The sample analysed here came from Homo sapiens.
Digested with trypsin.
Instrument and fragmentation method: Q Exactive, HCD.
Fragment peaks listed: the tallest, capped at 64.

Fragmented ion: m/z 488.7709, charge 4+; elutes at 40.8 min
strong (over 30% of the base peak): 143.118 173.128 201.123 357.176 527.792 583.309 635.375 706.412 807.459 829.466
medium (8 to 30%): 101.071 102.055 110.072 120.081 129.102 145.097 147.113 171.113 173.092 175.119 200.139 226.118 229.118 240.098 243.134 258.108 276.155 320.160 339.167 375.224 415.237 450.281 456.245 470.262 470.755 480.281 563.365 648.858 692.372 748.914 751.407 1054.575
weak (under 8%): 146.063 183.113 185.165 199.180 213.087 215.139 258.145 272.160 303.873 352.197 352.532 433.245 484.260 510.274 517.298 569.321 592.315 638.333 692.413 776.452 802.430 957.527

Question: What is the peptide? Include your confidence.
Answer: VEQVLSLEPQHELKFR [very strong, 99%]

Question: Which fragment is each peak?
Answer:
Imm-Q: 101.071
Imm-E: 102.055
Imm-H: 110.072
Imm-F: 120.081
y(1): 175.119
a(2): 201.123
int LE-CO: 215.139
int PQ: 226.118
b(2): 229.118
int EQ-H2O: 240.098
int LE: 243.134
int EQ: 258.108
b(3)-H2O: 339.167
y(8)^3: 352.197
y(8)^3 iso1: 352.532
b(3): 357.176
y(6)^2: 415.237
y(3): 450.281
b(4): 456.245
y(7)-H2O^2: 470.262
y(7)-NH3^2: 470.755
y(8)^2: 527.792
y(4): 563.365
y(9)-H2O^2: 583.309
y(9)^2: 592.315
y(10)^2: 648.858
y(11)^2: 692.372
y(5): 692.413
y(12)^2: 748.914
y(6): 829.466
y(7): 957.527
y(8): 1054.575
Likely co-fragmented peptide: GITAFIVEK (2+, m/z 489.29): y(1) 147.113, b(2) 171.113, b(3) 272.160, y(2) 276.155, y(3) 375.224, y(5) 635.375, y(6) 706.412, y(7) 807.459